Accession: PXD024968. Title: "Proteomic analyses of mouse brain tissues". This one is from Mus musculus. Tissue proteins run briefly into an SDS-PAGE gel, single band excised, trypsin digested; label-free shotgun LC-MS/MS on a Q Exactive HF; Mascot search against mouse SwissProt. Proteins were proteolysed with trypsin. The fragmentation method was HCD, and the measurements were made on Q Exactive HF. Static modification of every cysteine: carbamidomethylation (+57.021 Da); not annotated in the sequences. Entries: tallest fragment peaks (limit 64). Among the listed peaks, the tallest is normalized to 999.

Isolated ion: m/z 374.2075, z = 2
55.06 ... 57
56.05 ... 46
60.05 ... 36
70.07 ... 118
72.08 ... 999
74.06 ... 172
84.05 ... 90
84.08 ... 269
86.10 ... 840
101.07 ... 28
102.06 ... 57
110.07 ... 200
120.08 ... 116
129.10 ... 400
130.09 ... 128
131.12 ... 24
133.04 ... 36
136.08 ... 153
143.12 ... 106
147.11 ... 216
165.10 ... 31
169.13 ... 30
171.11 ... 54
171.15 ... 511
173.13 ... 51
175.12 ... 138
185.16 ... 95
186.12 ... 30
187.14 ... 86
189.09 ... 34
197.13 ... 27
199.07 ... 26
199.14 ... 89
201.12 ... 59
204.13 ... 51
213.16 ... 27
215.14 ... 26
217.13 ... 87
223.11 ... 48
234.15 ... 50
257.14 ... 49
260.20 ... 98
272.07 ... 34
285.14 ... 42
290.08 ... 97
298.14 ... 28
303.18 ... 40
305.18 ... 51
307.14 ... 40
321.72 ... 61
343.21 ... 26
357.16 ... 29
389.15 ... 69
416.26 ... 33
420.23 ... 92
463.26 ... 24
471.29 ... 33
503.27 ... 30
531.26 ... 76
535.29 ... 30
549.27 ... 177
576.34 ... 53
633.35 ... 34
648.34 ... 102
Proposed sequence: TIPMTGK - 85%; anything else - 15%
Mods: none
Elemental formula: C32H58N8O10S
Theoretical neutral mass: 746.3997 Da
Error: +1.1 ppm
Cleavages seen: 4 of 6
Order not shown by the fragments: T1-I2, P3-M4
Fragment ions: Imm-P at 70.07; a1 at 74.06; Imm-K-NH3 at 84.08; Imm-L/I at 86.10; y1-H2O at 129.10; y1-NH3 at 130.09; y1 at 147.11; y2-H2O at 186.12; a2 at 187.14; b2-H2O at 197.13; y2 at 204.13; b2 at 215.14; y3 at 305.18